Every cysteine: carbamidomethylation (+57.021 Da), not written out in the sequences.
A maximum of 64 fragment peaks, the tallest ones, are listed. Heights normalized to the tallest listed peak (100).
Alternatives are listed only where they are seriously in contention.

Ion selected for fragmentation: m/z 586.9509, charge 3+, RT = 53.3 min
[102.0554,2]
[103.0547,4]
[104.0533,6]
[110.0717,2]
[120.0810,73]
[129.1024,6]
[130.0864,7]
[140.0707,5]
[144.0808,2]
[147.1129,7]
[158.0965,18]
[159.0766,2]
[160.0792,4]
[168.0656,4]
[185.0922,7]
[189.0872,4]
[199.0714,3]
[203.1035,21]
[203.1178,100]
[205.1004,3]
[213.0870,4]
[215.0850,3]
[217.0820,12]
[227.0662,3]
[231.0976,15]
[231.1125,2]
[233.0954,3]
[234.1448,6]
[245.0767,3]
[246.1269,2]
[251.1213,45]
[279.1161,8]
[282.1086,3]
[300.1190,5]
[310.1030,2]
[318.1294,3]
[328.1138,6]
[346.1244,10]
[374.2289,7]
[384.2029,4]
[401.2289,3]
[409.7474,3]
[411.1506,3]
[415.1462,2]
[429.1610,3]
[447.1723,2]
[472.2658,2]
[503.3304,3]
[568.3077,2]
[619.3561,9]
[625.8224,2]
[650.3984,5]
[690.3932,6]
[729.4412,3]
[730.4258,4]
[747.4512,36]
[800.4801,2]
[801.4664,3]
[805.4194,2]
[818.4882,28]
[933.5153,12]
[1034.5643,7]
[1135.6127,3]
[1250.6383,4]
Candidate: FMTEDTTDAPFRLSK - 0.99
PTMs: none
Formula: C77H119N19O26S
Calculated mass: 1757.8294 Da
Mass error: +0.8 ppm
Bond coverage: 11 of 14
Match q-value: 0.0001
Annotation:
102.0554 imm(E)
104.0533 imm(M)
120.0810 imm(F)
129.1024 y1-18
130.0864 y1-17
147.1129 y1
185.0922 int(TT-18)
189.0872 int(DT-28)
199.0714 int(DT-18)
203.1035 int(TT)
205.1004 int(MT-28)
213.0870 int(TE-18)
215.0850 int(MT-18)
217.0820 int(DT)
227.0662 int(ED-18)
231.0976 int(TE)
233.0954 int(MT)
234.1448 y2
245.0767 int(ED)
251.1213 a2
279.1161 b2
300.1190 int(DTT-18)
318.1294 int(DTT)
328.1138 int(TED-18)
346.1244 int(TED)
374.2289 y6^2
401.2289 int(PFR)
409.7474 y7^2
447.1723 int(TEDT)
472.2658 int(APFR)
503.3304 y4
568.3077 y10^2
625.8224 y11^2
650.3984 y5
729.4412 y6-18
730.4258 y6-17
747.4512 y6
800.4801 y7-18
801.4664 y7-17
818.4882 y7
933.5153 y8
1034.5643 y9
1135.6127 y10
1250.6383 y11

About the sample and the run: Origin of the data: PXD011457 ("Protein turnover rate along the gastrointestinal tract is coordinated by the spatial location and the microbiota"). The origin of the sample is Mus musculus. Recorded for this sample: fraction: SAX fraction pH 3. Proteins were proteolysed with trypsin. The data were collected using HCD fragmentation.